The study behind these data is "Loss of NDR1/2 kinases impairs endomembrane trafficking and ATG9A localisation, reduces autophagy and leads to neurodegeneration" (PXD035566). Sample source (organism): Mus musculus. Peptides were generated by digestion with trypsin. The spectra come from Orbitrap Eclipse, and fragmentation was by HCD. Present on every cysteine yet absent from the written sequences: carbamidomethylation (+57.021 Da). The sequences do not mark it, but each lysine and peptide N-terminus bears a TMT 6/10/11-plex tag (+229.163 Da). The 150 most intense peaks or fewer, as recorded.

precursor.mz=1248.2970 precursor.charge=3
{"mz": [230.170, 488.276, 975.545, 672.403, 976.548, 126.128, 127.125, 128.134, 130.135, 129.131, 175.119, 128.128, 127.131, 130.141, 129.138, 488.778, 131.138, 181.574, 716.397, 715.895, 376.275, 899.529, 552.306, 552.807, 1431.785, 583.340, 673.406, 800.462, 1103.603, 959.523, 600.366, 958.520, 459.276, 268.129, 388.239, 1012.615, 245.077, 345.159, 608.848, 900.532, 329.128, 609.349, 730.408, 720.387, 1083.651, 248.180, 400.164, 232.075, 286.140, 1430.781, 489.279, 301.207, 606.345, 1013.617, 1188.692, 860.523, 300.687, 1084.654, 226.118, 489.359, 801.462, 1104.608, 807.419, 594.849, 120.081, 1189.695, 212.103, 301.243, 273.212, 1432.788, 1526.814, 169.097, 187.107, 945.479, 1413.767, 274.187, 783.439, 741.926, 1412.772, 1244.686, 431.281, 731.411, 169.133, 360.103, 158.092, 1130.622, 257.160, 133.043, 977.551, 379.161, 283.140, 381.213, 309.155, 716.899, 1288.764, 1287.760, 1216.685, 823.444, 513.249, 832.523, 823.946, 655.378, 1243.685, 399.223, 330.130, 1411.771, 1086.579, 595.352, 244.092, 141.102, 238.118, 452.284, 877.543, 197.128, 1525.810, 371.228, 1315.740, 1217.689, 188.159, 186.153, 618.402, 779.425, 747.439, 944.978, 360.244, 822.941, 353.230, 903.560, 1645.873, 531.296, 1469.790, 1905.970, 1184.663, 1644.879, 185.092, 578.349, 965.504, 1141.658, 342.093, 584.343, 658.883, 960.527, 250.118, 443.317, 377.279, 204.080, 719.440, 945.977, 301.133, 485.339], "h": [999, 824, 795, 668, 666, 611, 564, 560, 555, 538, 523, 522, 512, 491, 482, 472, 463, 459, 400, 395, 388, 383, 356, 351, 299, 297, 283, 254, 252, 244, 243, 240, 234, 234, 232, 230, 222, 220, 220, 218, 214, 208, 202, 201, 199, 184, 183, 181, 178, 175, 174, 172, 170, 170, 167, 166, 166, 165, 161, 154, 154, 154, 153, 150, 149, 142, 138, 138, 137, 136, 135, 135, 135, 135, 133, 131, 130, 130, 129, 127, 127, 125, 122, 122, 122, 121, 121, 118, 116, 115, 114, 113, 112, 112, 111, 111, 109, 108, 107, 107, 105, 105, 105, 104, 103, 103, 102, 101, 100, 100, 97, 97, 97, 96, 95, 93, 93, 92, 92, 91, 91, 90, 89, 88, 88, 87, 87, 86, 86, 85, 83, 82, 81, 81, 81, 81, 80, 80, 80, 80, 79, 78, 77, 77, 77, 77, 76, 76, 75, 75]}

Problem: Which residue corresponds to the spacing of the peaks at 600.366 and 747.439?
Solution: The observed gap, 147.073, agrees with the residue mass of phenylalanine (F), 147.068.

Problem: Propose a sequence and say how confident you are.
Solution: VRDFLDQLVDVDEDEEAGGPACALVQPSTIVR
Conf.: almost certain
Lower-ranked matches: n/a

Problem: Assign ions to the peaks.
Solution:
mz,ion
120.081,immonium F
126.128,reporter
127.125,reporter
127.131,reporter
128.128,reporter
128.134,reporter
129.131,reporter
129.138,reporter
130.135,reporter
130.141,reporter
131.138,reporter
133.043,immonium C(cam)
141.102,PA-CO internal
158.092,y1-NH3
169.097,PA internal
175.119,y1
185.092,PS internal
204.080,AC-CO internal
212.103,GGP internal
226.118,QP internal
230.170,intact tag
232.075,AC internal
244.092,DQ internal
245.077,DE internal
257.160,y2-NH3
268.129,PST-H2O internal
274.187,y2
283.140,AGGP internal
286.140,PST internal
300.687,b3 2+
301.243,a1
329.128,PAC internal
330.130,DVD internal
342.093,DED-H2O internal
345.159,CAL internal
360.103,DED internal
399.223,PSTI internal
400.164,PACA internal
485.339,b2
488.276,b6 2+
488.778,b6 2+ M+1
489.279,b6 2+ M+2
513.249,PACAL internal
552.306,b7 2+
552.807,b7 2+ M+1
583.340,b3-NH3
584.343,b3-NH3 M+1
600.366,b3
608.848,b8 2+
609.349,b8 2+ M+1
655.378,y6-NH3
672.403,y6
673.406,y6 M+1
715.895,b10 2+
716.397,b10 2+ M+1
716.899,b10 2+ M+2
719.440,a4
730.408,b4-NH3
731.411,b4-NH3 M+1
747.439,b4
783.439,y7-NH3
800.462,y7
801.462,y7 M+1
822.941,b12 2+
823.444,b12 2+ M+1
823.946,b12 2+ M+2
832.523,a5
860.523,b5
899.529,y8
900.532,y8 M+1
944.978,b14 2+
945.479,b14 2+ M+1
945.977,b14 2+ M+2
958.520,b6-NH3
959.523,b6-NH3 M+1
960.527,b6-NH3 M+2
975.545,b6
976.548,b6 M+1
977.551,b6 M+2
1012.615,y9
1013.617,y9 M+1
1083.651,y10
1084.654,y10 M+1
1086.579,b7-NH3
1103.603,b7
1104.608,b7 M+1
1188.692,a8
1189.695,a8 M+1
1216.685,b8
1217.689,b8 M+1
1243.685,y11
1244.686,y11 M+1
1411.771,y13
1412.772,b10-H2O
1413.767,b10-NH3
1430.781,b10
1431.785,b10 M+1
1432.788,b10 M+2
1525.810,y15
1526.814,y15 M+1
1644.879,b12
1645.873,b12 M+1

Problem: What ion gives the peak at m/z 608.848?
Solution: Peak at m/z 608.848, assigned b8 2+: the first 8 residues (VRDFLDQL), charge 2+.

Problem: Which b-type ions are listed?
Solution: b2, b3, b4, b5, b6, b7, b8, b10, b12 and b14.

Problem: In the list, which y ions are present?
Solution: y1, y2, y6, y7, y8, y9, y10, y11, y13 and y15.

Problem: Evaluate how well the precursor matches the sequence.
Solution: We calculate m/z 1248.2980, so the error is -0.8 ppm.